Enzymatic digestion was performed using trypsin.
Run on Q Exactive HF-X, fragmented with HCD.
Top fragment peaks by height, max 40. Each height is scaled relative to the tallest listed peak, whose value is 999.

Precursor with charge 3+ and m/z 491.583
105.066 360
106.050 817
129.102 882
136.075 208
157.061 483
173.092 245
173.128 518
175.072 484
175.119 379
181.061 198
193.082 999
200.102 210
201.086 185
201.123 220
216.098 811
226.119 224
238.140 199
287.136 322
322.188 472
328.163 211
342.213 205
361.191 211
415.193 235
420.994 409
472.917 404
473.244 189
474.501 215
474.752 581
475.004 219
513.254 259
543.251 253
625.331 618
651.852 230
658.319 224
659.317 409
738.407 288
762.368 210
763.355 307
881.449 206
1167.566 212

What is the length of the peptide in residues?
Peptide length = 14 residues.

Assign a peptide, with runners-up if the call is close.
SQAQQPQKEAALSS - near certain

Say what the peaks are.
106.050: y1, 193.082: y2, 216.098: b2, 287.136: b3, 415.193: b4, 543.251: b5, 513.254: b9++, 1167.566: b11, 175.072: y2-H2O, 328.163: QAQ internal, 625.331: PQKEAA internal